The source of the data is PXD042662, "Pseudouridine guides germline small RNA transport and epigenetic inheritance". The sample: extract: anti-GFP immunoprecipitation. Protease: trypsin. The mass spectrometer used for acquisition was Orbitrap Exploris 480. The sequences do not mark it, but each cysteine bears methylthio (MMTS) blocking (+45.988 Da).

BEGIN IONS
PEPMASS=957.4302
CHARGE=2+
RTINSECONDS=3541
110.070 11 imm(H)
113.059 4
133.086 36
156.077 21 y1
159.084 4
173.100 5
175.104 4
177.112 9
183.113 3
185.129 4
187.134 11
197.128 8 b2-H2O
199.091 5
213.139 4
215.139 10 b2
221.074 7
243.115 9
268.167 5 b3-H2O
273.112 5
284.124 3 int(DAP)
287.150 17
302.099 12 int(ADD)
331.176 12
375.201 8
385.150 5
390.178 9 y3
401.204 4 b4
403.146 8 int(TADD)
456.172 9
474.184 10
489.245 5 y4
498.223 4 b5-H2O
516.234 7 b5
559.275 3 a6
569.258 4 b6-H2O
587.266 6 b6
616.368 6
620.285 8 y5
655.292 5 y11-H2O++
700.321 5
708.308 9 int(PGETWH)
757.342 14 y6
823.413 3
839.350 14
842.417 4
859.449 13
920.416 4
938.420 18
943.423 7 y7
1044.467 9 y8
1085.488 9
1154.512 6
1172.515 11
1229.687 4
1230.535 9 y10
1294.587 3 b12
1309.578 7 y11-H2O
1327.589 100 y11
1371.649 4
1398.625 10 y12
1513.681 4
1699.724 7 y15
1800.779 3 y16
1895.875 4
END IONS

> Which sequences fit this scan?
ITADDAPGETWHMVFSH (99%)

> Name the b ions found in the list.
b2, b4, b5, b6 and b12.

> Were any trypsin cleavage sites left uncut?
It has none.